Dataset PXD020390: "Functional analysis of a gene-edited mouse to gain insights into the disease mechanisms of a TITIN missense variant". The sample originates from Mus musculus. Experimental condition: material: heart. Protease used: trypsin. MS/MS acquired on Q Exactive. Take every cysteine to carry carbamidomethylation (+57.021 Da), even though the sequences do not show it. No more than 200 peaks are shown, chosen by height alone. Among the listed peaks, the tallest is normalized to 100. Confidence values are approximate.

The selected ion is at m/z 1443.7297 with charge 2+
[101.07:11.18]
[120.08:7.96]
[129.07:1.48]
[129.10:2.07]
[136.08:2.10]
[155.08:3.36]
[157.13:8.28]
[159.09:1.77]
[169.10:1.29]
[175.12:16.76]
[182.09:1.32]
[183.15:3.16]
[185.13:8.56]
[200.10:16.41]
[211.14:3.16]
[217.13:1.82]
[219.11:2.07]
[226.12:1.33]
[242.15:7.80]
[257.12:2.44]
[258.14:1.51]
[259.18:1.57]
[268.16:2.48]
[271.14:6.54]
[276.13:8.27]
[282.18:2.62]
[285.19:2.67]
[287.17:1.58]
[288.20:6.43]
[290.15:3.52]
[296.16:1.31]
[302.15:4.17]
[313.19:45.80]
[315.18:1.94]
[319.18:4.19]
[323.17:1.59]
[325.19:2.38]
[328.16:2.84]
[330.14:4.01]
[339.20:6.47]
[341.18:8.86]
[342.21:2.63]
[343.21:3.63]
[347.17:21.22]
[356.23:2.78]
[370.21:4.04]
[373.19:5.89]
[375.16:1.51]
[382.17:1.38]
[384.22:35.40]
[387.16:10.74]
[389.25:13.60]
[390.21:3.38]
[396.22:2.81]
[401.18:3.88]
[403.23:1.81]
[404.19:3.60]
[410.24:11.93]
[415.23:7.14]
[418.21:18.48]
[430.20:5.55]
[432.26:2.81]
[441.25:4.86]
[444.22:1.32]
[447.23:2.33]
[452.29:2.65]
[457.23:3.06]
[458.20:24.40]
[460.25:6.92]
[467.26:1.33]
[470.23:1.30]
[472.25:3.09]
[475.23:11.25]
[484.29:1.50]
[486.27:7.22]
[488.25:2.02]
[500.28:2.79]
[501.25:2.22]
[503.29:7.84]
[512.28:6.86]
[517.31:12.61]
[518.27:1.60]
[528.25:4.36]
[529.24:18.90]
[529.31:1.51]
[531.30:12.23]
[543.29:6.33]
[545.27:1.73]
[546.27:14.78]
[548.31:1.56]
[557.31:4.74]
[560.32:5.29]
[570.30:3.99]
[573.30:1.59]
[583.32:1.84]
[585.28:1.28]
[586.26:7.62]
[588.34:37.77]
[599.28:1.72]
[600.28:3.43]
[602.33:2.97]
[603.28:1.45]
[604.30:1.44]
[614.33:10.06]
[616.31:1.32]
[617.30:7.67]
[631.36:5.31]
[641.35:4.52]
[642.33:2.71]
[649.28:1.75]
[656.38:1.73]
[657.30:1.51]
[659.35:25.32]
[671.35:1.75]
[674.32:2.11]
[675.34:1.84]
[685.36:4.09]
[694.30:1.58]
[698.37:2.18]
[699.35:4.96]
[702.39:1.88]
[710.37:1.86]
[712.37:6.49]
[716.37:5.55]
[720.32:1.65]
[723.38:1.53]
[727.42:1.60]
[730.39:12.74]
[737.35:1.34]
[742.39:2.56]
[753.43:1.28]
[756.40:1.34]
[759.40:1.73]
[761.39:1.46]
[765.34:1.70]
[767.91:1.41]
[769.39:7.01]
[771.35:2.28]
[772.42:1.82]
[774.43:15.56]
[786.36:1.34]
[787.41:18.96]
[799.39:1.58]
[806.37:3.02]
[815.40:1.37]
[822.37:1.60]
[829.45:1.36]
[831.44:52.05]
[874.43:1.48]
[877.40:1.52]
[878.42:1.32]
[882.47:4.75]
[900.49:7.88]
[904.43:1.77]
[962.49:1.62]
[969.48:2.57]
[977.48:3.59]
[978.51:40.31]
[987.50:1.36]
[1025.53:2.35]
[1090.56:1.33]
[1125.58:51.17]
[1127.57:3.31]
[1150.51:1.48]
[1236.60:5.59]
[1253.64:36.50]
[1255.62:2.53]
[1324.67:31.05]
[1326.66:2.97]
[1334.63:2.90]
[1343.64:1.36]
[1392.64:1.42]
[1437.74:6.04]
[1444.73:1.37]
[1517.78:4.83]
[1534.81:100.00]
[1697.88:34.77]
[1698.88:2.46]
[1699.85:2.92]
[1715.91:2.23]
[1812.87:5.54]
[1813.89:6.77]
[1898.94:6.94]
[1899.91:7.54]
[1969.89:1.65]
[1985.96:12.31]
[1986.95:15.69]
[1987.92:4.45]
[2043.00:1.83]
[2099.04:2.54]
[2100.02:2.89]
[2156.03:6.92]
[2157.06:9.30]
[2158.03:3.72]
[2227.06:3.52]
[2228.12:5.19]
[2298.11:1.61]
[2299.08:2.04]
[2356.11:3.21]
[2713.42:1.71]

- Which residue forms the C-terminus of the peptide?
  R, arginine.

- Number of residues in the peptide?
  27 residues.

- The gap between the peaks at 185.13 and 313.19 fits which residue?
  Gap: 128.06 | Match: glutamine (Q) | Residue mass: 128.06

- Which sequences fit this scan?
  AIQAFGAAGLSSDYPLAQFFGWAQTLR
P(correct): 99%

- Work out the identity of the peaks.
  175.12 (y1), 288.20 (y2), 389.25 (y3), 517.31 (y4), 588.34 (y5), 774.43 (y6), 831.44 (y7), 978.51 (y8), 1125.58 (y9), 1253.64 (y10), 1324.67 (y11), 1534.81 (y13), 767.91 (y13++), 1697.88 (y14), 2228.12 (y20), 185.13 (b2), 313.19 (b3), 384.22 (b4), 531.30 (b5), 659.35 (b7), 730.39 (b8), 787.41 (b9), 900.49 (b10), 500.28 (y4-NH3), 1236.60 (y10-NH3), 1517.78 (y13-NH3), 759.40 (y13-NH3++), 296.16 (b3-NH3), 570.30 (b6-H2O), 712.37 (b8-H2O), 769.39 (b9-H2O), 882.47 (b10-H2O), 1334.63 (b14-H2O), 157.13 (a2), 285.19 (a3), 356.23 (a4), 503.29 (a5), 702.39 (a8), 129.07 (internal GA), 183.15 (internal PL-CO), 200.10 (internal QA), 211.14 (internal PL), 219.11 (internal AF), 242.15 (internal IQ), 257.12 (internal GAAG), 258.14 (internal GLS), 276.13 (internal QF), 282.18 (internal PLA), 347.17 (internal QAF), 404.19 (internal QAFG), 410.24 (internal PLAQ), 460.25 (internal IQAF), 557.31 (internal PLAQF), 101.07 (Imm-Q), 120.08 (Imm-F), 136.08 (Imm-Y), 159.09 (Imm-W), 1698.88 (y14 13C)